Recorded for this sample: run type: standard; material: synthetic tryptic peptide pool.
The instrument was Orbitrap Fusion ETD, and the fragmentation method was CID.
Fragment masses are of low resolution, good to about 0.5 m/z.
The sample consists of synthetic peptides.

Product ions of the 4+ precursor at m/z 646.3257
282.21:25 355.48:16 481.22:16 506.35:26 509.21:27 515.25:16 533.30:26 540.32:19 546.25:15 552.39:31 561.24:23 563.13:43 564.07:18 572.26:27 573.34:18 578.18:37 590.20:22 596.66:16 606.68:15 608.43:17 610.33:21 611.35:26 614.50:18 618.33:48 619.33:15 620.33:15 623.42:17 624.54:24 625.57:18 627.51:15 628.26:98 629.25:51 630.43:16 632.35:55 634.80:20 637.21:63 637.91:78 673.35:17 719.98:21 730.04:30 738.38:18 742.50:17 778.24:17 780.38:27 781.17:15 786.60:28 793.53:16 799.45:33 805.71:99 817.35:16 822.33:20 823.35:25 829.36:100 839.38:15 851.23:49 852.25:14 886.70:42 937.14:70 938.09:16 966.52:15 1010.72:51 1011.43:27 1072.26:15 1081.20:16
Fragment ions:
509.21  y4
738.38  y6
966.52  y8
552.39  y9^2+
673.35  y11^2+
730.04  y12^2+
886.70  y15^2+
937.14  y16^2+
1010.72  y17^2+
805.71  y21^3+
829.36  y22^3+
282.21  b6^2+
1011.43  b10
506.35  b10^2+
578.18  b16^3+
1081.20  b20^2+
563.13  b6 or b11^2+
786.60  y13^2+ or y20^3+
851.23  y7 or y14^2+
Likeliest peptide: PAGSLHFTAEILLEHDINDSFQK
ID confidence: 0.99
Mods: none | Intensity explained: 40% | Residues whose order the peaks leave open: G3-H6, A9-E10, L13-E14, N18-D19, F21-K23